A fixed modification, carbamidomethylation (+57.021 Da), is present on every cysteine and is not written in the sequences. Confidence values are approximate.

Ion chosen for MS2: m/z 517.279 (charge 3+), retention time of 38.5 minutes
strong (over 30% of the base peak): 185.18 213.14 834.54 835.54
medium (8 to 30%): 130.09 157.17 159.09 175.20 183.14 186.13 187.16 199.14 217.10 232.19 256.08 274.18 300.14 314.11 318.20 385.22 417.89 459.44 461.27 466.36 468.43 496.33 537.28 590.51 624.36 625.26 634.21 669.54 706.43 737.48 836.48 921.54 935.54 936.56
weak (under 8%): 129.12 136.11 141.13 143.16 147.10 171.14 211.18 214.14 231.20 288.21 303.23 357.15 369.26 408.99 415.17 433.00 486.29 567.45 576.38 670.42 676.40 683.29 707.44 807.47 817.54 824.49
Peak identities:
m/z 147.10: y1 +K
m/z 303.23: y2 +R
m/z 466.36: y3 +Y
m/z 537.28: y4 +A
m/z 624.36: y5 +S
m/z 737.48: y6 +L
m/z 369.26: y6++
m/z 834.54: y7 +P
m/z 417.89: y7++
m/z 935.54: y8 +T
m/z 468.43: y8++
m/z 576.38: y10++ +SE
m/z 634.21: y11++ +D
m/z 669.54: y12++ +A
m/z 213.14: b2 +VL
m/z 486.29: b5 +ADS
m/z 129.12: y1-H2O
m/z 130.09: y1-NH3
m/z 459.44: y8-H2O++
m/z 567.45: y10-H2O++
m/z 185.18: a2
m/z 136.11: imm(Y)
m/z 625.26: y5 13C
m/z 835.54: y7 13C
m/z 936.56: y8 13C
Proposed peptide: VLADSETPLSAYRK
Conf.: very strong
PTMs: none; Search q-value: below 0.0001; Precursor neutral mass: 1548.815 Da

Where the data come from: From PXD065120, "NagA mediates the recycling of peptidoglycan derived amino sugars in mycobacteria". The sample was obtained from Mycolicibacterium smegmatis. Conditions of this sample: material: whole cells; medium: Middlebrook 7H9; time: mid-exponential phase (OD600 0.8); genotype: wild type. Proteins were subjected to digestion with trypsin. Instrument | Orbitrap Fusion. Fragment m/z values are accurate only to about 0.5.